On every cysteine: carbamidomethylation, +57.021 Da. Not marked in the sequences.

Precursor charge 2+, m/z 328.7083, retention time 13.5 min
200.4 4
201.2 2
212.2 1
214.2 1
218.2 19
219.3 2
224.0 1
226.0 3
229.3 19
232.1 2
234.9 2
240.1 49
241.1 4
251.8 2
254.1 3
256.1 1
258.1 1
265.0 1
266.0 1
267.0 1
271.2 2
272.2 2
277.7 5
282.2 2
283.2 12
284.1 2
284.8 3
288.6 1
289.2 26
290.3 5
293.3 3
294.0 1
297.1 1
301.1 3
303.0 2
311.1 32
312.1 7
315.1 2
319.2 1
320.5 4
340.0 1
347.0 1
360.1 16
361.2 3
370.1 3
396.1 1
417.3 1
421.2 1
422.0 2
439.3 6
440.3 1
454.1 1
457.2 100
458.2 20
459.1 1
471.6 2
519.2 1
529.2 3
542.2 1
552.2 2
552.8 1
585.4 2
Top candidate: AKPAAAK, 99%
Modifications: none
Formula: C29H53N9O8
Mass error: +0.5 ppm
Intensity explained: 53%
Cleavages seen: 5 of 6
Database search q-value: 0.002
Species: Bacillus subtilis
Measured neutral mass: 655.402 Da
Residues whose order the peaks leave open: A6-K7
Labelled peaks: 218.2 y2, 229.3 y5^2, 271.2 y3-H2O, 289.2 y3, 293.3 y6^2, 360.1 y4, 361.2 y4 iso1, 439.3 b5, 440.3 b5 iso1, 457.2 y5, 458.2 y5 iso1

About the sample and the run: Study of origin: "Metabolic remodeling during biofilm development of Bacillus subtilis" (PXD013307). Sample organism: Bacillus subtilis subsp. subtilis NCIB 3610 = ATCC 6051 = DSM 10. The sample: strain: NCIB 3610; material: pellicle biofilm cells; time: 28 h. Proteolytic enzyme: trypsin. The method of fragmentation was HCD. Fragments were measured at unit resolution, so match them within 0.5 m/z.